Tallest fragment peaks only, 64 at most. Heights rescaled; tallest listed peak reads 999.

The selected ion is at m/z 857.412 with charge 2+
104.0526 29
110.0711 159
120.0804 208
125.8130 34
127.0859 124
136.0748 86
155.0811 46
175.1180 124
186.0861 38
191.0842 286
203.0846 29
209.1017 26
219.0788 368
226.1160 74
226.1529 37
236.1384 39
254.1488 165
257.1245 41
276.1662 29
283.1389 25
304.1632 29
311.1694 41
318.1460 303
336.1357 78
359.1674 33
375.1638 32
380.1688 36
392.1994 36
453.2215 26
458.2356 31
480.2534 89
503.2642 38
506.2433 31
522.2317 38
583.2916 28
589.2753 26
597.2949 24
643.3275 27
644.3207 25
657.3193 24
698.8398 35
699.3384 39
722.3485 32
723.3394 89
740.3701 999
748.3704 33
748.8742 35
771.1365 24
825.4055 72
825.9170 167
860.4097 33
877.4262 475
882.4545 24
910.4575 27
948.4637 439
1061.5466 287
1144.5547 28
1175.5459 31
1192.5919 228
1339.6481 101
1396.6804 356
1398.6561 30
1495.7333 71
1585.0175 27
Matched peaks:
- imm M, 104.0526
- imm H, 110.0711
- imm F, 120.0804
- imm Y, 136.0748
- b2-CH4SO+, 155.0811
- y1+, 175.1180
- a2+, 191.0842
- internal AH, 209.1017
- b2+, 219.0788
- b3-CH4SO+, 254.1488
- y2+, 276.1662
- internal VGF, 304.1632
- b4-CH4SO+, 311.1694
- b3+, 318.1460
- internal GFM, 336.1357
- b4+, 375.1638
- internal FML, 392.1994
- internal MLAH, 453.2215
- b5-CH4SO+, 458.2356
- y4+, 480.2534
- b5+, 522.2317
- b6-CH4SO+, 589.2753
- y5+, 643.3275
- y12++, 698.8398
- y12++ 13C, 699.3384
- y6-H2O+, 722.3485
- y6-NH3+, 723.3394
- y6+, 740.3701
- y13++, 748.3704
- y13++ 13C, 748.8742
- y7-NH3+, 860.4097
- y7+, 877.4262
- b9-CH4SO+, 910.4575
- y8+, 948.4637
- y9+, 1061.5466
- y10-NH3+, 1175.5459
- y10+, 1192.5919
- y11+, 1339.6481
- y12+, 1396.6804
- y13+, 1495.7333
Candidate: M(+15.99)AVGFMLAHPYGFTR, confident
Modifications: oxidation on M1; Elemental formula: C79H116N20O19S2; Intensity explained: 84%; Bonds covered: 12 of 14; Observed mass: 1712.809 Da; Order not fixed by the main ion series: M1-A2, G12-F13

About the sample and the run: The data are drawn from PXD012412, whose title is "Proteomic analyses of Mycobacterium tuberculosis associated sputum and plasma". The study's record names Mycobacterium tuberculosis and Homo sapiens. Recorded for this sample: extract: FASP tryptic digest. The proteins were cleaved with trypsin. The mass spectrometer used was Q Exactive, with HCD as the fragmentation method.